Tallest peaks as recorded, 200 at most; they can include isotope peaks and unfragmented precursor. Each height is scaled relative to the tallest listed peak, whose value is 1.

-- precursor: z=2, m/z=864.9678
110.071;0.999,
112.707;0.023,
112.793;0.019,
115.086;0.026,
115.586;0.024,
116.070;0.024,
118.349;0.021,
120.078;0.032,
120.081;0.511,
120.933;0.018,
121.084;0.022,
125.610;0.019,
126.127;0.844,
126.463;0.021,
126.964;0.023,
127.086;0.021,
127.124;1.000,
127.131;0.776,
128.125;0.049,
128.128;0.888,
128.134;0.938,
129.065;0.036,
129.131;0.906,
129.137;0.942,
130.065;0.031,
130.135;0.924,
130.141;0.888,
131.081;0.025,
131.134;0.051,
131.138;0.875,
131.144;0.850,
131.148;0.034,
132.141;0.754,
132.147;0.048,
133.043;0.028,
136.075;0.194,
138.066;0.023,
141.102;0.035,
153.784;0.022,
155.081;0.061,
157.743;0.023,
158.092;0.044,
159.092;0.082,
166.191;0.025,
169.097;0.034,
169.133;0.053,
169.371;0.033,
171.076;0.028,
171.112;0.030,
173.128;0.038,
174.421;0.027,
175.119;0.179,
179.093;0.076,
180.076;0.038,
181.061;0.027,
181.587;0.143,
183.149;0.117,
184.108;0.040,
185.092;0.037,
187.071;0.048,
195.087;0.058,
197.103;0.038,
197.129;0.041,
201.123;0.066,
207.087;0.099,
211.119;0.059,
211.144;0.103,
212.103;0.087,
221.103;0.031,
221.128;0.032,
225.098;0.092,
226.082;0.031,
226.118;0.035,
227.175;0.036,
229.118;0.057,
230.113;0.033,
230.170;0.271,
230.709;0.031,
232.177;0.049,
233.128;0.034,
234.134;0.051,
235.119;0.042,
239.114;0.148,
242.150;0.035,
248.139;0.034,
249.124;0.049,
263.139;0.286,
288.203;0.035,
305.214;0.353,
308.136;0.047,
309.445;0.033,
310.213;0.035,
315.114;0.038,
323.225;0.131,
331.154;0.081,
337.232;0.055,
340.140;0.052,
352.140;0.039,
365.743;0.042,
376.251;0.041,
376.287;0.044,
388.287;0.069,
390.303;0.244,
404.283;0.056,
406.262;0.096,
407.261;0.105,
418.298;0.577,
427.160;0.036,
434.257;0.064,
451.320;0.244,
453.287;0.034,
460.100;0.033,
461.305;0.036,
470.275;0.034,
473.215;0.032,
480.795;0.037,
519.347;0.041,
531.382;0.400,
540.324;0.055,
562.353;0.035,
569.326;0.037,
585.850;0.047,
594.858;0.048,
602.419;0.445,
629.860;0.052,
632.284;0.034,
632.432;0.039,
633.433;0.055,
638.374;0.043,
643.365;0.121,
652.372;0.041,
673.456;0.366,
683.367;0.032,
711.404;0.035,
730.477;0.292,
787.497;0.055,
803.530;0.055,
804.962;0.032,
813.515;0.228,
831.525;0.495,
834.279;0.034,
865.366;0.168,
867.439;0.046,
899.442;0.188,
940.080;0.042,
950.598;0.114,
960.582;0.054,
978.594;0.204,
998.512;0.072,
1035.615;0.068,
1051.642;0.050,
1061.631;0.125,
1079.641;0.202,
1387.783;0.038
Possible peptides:
* [TMTpro]-LLAAGTFTHSYPF [firm]
Precursor mass error: +0.2 ppm; Explained intensity: 77%; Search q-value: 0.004; Protein: Isoleucine--tRNA ligase, cytoplasmic (Iars1, Q8BU30); Position in protein: 387-399; Neutral mass: 1727.921 Da; Peptide ends: one end was not made by the enzyme; Residues the ladder does not order: H9-S10, P12-F13
Ion assignments:
263.139  y2 +PF
418.298  b1 +[TMTpro]-L
531.382  b2 +L
602.419  b3 +A
673.456  b4 +A
730.477  b5 +G
831.525  b6 +T
978.594  b7 +F
1079.641  b8 +T
652.372  b10^2 +HS
632.284  y5-H2O
813.515  b6-H2O
960.582  b7-H2O
1061.631  b8-H2O
643.365  b10-H2O^2
390.303  a1
803.530  a6
950.598  a7
1051.642  a8
129.065  internal AG
197.103  internal HS-CO
207.087  internal HS-H2O
211.119  internal TH-CO
212.103  internal AGT-H2O
221.103  internal TH-H2O
221.128  internal TF-CO
225.098  internal HS
230.113  internal AGT
239.114  internal TH
249.124  internal TF
473.215  internal FTHS
110.071  immonium H
120.081  immonium F
136.075  immonium Y
305.214  whole tag
126.127  reporter ion
127.124  reporter ion
127.131  reporter ion
128.125  reporter ion
128.128  reporter ion
128.134  reporter ion
129.131  reporter ion
129.137  reporter ion
130.135  reporter ion
130.141  reporter ion
131.134  reporter ion
131.138  reporter ion
131.144  reporter ion
131.148  reporter ion
132.141  reporter ion
132.147  reporter ion
121.084  immonium F+i

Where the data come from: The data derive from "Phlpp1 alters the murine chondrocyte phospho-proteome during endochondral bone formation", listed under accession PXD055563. The biological source of the sample is Mus musculus. Conditions of this sample: material: chondrocytes; extract: total protein (unenriched); fraction: 08. The proteins had been digested by trypsin. Run on Orbitrap Fusion Lumos.